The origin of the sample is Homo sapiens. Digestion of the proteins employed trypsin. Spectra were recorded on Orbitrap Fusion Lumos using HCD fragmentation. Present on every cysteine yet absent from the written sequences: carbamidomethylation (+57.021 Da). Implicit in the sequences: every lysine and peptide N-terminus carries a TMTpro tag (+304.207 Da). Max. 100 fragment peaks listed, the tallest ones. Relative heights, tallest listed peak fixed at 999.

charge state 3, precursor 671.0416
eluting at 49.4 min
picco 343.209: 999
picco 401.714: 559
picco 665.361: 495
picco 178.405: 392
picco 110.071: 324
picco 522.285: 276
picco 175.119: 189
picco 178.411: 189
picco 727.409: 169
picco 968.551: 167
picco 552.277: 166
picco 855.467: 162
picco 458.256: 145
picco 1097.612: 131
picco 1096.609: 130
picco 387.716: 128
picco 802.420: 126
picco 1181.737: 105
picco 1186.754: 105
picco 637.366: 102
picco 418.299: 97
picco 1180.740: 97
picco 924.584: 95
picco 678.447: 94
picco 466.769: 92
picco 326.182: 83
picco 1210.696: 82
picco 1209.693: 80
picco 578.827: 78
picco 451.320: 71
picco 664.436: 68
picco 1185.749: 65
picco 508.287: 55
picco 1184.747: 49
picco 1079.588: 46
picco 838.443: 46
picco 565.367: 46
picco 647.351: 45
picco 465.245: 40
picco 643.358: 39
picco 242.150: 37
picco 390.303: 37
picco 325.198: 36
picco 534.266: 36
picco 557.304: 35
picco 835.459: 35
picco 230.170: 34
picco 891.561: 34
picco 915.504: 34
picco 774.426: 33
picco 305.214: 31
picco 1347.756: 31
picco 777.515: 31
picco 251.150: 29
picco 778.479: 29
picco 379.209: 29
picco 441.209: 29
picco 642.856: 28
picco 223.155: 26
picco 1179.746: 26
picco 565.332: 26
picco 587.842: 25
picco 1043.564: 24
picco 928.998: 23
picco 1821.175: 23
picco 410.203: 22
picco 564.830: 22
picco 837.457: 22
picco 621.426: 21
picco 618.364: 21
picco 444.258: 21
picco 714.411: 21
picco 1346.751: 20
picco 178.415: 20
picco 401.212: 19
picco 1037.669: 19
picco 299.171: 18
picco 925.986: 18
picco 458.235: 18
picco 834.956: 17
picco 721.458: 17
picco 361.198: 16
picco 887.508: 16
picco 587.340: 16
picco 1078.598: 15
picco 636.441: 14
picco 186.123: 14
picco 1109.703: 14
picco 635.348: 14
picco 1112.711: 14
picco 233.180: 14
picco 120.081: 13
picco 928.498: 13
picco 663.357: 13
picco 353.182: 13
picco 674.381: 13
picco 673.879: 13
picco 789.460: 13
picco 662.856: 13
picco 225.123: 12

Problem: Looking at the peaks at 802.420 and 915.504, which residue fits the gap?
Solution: That is a gap of 113.084, so it matches leucine or isoleucine (L/I) (residue mass 113.084).

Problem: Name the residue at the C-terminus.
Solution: That is arginine (R).

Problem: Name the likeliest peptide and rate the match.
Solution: {"CSIHLQLQGLVDPAR": "99%"}

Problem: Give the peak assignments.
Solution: 110.071: immonium H; 175.119: y1+; 223.155: int(IH-CO); 242.150: int(LQ); 251.150: int(IH); 299.171: int(LQG); 305.214: whole tag; 325.198: y3-H2O+; 326.182: y3-NH3+; 343.209: y3+; 379.209: int(HLQ); 401.714: b4++; 441.209: y4-NH3+; 458.235: y4+; 458.256: b5++; 465.245: b1+; 522.285: b6++; 534.266: b2-H2O+; 552.277: b2+; 557.304: y5+; 578.827: b7++; 637.366: a3+; 642.856: b8++; 643.358: b8++ isotope; 647.351: b3-H2O+; 662.856: b9-NH3++; 663.357: b9-NH3++ isotope; 665.361: b3+; 673.879: y12++; 674.381: y12++ isotope; 727.409: y7+; 774.426: a4+; 802.420: b4+; 834.956: b12++; 835.459: b12++ isotope; 837.457: y8-H2O+; 838.443: y8-NH3+; 855.467: y8+; 887.508: a5+; 915.504: b5+; 968.551: y9+; 1043.564: b6+; 1078.598: y10-H2O+; 1079.588: y10-NH3+; 1096.609: y10+; 1097.612: y10+ isotope; 1209.693: y11+; 1210.696: y11+ isotope; 1346.751: y12+; 1347.756: y12+ isotope